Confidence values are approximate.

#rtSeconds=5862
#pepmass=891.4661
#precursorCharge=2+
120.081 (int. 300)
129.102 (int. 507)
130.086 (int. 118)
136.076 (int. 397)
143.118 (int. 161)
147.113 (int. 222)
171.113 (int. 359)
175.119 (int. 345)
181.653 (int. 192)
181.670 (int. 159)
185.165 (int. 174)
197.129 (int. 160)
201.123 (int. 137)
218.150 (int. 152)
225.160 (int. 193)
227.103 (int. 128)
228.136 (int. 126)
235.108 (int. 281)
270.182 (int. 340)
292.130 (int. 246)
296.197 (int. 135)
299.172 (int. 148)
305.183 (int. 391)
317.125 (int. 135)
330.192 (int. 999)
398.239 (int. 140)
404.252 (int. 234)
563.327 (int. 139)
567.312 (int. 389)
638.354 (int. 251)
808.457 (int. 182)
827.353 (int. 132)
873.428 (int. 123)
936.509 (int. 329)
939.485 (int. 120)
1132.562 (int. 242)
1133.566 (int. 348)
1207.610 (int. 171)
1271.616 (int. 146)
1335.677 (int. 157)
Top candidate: IGVLGAGMM(ox)GAGIAYVSAK (low); else IGVLGAGM(ox)MGAGIAYVSAK (low)
The peaks do not settle the modification site.
From protein: Probable fatty oxidation protein FadB (fadB, O53872) | Position in protein: 328-346 | Protein's organism: Mycobacterium tuberculosis
Identified fragments for the leading candidate: 147.11 (y1), 218.15 (y2), 305.18 (y3), 404.25 (y4), 567.31 (y5), 638.35 (y6), 808.46 (y8), 936.51 (y10), 1271.62 (y13), 171.11 (b2), 270.18 (b3), 129.10 (y1-H2O), 130.09 (y1-NH3), 201.12 (y2-NH3), 1207.61 (y13-CH4SO), 1335.68 (y15-CH4SO), 143.12 (a2), 299.17 (internal LGAG), 317.13 (internal GAGM), 136.08 (imm(Y))

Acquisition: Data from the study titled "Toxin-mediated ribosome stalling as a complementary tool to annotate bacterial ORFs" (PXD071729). The origin of the sample is Mycobacterium tuberculosis H37Rv. Digestion enzyme: trypsin. Data acquired on Orbitrap Eclipse.